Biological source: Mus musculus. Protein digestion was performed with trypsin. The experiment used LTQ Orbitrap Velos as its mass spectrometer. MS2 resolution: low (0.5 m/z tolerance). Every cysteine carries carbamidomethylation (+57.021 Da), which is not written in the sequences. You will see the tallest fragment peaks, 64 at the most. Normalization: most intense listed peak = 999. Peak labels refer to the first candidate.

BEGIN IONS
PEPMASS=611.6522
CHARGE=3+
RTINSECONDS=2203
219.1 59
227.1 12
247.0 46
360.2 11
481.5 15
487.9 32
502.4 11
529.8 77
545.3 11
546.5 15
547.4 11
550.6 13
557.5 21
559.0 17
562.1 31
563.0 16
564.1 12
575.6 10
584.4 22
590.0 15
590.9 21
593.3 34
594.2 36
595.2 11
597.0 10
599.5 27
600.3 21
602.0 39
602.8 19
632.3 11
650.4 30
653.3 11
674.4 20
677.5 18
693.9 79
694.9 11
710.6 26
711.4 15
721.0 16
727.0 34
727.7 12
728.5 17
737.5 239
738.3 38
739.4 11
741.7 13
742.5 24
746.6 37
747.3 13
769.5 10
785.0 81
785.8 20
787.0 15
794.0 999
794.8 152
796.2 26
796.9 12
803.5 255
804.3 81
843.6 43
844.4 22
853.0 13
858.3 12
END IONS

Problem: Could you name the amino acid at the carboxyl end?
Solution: That is lysine (K).

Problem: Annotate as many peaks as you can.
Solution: 650.4 = y11++ | 693.9 = y12++ +S | 737.5 = y13++ +S | 794.0 = y14++ +L | 843.6 = y15++ +V | 247.0 = b2+ +FV | 785.0 = y14-H2O++ | 219.1 = a2+

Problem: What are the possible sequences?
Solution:
- FVLSSGKFYGDLEKDK	0.99

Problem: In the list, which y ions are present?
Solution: y11, y12, y13, y14 and y15.

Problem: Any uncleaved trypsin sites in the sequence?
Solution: 2, C-terminal to K7 and K14.

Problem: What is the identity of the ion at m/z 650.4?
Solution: m/z 650.4 is y11++: the last 11 residues (GKFYGDLEKDK), charge 2+.

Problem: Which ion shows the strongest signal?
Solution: For m/z 794.0, the assignment is y14++: the last 14 residues (LSSGKFYGDLEKDK), charge 2+.